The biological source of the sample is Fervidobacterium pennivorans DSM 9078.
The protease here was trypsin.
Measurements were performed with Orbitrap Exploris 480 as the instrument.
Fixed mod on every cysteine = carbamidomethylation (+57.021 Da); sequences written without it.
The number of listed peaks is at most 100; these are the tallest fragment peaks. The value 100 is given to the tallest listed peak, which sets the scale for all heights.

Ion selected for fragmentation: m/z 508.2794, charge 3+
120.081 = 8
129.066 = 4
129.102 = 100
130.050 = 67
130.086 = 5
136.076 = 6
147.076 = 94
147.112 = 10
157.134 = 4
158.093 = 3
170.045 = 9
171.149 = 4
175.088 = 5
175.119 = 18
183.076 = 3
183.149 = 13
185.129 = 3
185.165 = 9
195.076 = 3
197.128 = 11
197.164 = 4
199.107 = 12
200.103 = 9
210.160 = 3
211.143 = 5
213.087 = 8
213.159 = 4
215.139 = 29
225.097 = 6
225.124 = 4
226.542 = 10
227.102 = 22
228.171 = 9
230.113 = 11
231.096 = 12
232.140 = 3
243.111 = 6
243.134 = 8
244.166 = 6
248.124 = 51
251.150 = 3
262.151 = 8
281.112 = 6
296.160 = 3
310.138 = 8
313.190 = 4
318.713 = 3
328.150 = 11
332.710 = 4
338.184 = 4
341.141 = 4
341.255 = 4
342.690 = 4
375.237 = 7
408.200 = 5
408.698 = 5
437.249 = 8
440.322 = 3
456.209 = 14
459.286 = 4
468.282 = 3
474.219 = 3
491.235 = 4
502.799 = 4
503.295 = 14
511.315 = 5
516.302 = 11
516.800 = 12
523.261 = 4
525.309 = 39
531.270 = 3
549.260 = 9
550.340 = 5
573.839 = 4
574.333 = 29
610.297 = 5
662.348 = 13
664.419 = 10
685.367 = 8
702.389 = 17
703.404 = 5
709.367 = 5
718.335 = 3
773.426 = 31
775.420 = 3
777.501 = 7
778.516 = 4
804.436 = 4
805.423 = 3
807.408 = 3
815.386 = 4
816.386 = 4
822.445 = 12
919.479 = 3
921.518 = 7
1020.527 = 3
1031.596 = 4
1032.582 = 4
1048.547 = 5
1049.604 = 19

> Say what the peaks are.
147.08 [y1 +Q], 248.12 [y2 +T], 474.22 [y4 +PE], 228.17 [b2 +KV], 341.26 [b3 +I], 440.32 [b4 +V], 664.42 [b6 +SH], 332.71 [b6^2+], 777.50 [b7 +I], 468.28 [b9^2+ +GT], 1049.60 [b10 +N], 525.31 [b10^2+], 573.84 [b11^2+ +P], 129.07 [y1-H2O], 130.05 [y1-NH3], 230.11 [y2-H2O], 231.10 [y2-NH3], 456.21 [y4-H2O], 210.16 [b2-H2O], 211.14 [b2-NH3], 459.29 [b9-H2O^2+], 1031.60 [b10-H2O], 1032.58 [b10-NH3], 516.30 [b10-H2O^2+], 516.80 [b10-NH3^2+], 310.14 [int. PET-H2O], 328.15 [int. PET], 338.18 [int. SHI], 437.25 [int. IVSH]

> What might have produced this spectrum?
1. KVIVSHIGTNPETQ, 0.99

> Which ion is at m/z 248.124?
The ion observed at m/z 248.124 is y2. It represents the last 2 residues (TQ), charge 1+.

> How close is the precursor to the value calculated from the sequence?
Calc. m/z 508.2790, error +0.8 ppm.

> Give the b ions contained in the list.
b2, b3, b4, b6, b7, b9, b10 and b11.

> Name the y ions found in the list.
y1, y2 and y4.